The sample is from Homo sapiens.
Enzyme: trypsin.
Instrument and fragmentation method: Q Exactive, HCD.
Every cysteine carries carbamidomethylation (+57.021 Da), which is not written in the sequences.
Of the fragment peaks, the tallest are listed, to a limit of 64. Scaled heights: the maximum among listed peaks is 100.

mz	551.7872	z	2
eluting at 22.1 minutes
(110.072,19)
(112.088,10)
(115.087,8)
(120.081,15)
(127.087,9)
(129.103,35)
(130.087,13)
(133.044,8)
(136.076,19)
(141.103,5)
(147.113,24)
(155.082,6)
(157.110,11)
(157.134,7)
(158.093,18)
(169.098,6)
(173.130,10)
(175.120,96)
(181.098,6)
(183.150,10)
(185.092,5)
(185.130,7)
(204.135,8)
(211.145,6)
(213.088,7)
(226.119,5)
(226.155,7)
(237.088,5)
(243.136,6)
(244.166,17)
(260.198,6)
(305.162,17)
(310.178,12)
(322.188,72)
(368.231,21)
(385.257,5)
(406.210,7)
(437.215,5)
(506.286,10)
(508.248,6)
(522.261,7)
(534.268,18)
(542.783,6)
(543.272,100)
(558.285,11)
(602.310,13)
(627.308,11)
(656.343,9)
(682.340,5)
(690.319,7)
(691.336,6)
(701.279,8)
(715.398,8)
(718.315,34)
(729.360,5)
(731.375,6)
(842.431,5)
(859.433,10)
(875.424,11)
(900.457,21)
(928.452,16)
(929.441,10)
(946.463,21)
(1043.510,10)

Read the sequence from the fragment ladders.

At charge 2+, a precursor m/z of 551.7872 gives a neutral mass of 1101.560 Da.

Reading from the C-terminal end, the y series starts at water plus a proton (19.018):
y1 175.120: +156.102 = R
y3 385.257: +210.137 = a mass that would fit L/I + P
y5 602.310: +217.053 = a mass that would fit C(+57.02) + G
y6 715.398: +113.088 = L/I
y7 875.424: +160.026 = C(+57.02)
y8 946.463: +71.039 = A
The last y ion falls 156.10 short of MH+, which corresponds to R

b series | from N-terminus | start H+ (1.007):
b 558.285: +557.278 = a stretch that the mass alone does not identify
b 718.315: +160.030 = C(+57.02)
b 928.452: +210.137 = a mass that would fit L/I + P
From the final b ion to the full peptide (MH+, water subtracted): 156.10 = R

Joining the ladders at b 558.285 and y 602.310: 57.02 = G

Result: RACLGC[210.137 Da]R, incomplete where a mass is shown. L stands for leucine or isoleucine, which have the same mass.

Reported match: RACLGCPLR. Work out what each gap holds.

210.137: PL, 210.137 by calculation
Peptide mass: 1101.554 Da (calculated).

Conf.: 99%
Fragment annotation: R-NH3 immonium = 112.088, C(cam) immonium = 133.044, y1-H2O = 157.110, y1-NH3 = 158.093, y1 = 175.120, PL-CO internal = 183.150, PL internal = 211.145, y3-NH3 = 368.231, y3 = 385.257, precursor-H2O²⁺ = 542.783, precursor-NH3²⁺ = 543.272, b5 = 558.285, y5 = 602.310, a6 = 690.319, y6 = 715.398, b6 = 718.315, y7 = 875.424, a8 = 900.457, b8 = 928.452, y8-NH3 = 929.441, y8 = 946.463